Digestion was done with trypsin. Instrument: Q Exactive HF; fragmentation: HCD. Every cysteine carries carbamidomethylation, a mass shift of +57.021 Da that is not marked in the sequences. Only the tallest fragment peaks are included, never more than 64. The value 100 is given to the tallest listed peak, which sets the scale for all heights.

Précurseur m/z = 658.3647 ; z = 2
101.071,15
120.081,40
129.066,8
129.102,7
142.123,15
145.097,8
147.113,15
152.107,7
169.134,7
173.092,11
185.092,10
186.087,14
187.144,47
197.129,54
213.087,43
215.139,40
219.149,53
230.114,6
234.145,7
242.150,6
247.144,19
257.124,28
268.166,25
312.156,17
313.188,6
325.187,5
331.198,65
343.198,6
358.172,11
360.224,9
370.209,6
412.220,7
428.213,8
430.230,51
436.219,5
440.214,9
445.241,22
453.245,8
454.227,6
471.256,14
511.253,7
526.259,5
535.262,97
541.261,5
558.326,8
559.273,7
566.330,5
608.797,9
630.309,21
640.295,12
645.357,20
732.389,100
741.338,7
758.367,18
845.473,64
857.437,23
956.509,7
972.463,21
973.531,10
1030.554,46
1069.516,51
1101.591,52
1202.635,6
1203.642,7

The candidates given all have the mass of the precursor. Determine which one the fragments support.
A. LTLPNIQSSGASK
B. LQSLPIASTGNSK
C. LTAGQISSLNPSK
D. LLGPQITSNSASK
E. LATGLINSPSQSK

C
The matched b and y ions number 5 for A, 4 for B, 15 for C, 3 for D and 6 for E.

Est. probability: 0.99
Explained peaks:
147.113	y1
234.145	y2
331.198	y3
445.241	y4
558.326	y5
645.357	y6
732.389	y7
845.473	y8
973.531	y9
1030.554	y10
1101.591	y11
1202.635	y12
215.139	b2
343.198	b4
471.256	b5
129.102	y1-H2O
313.188	y3-H2O
428.213	y4-NH3
956.509	y9-NH3
197.129	b2-H2O
268.166	b3-H2O
325.187	b4-H2O
453.245	b5-H2O
454.227	b5-NH3
566.330	b6-H2O
187.144	a2
129.066	int AG
145.097	int TA-CO
173.092	int TA
185.092	int PS
186.087	int GQ
230.114	int TAG
242.150	int QI
257.124	int AGQ
358.172	int TAGQ
370.209	int AGQI
412.220	int SLNP
101.071	imm Q
1203.642	y12 M+1
Likely also present: VFPDVQAEPGEK, 2+, precursor 658.33. Ions: b2 247.144, y4 430.230, y5 559.273, y6 630.309, y7 758.367, y8 857.437, y9 972.463, y10 1069.516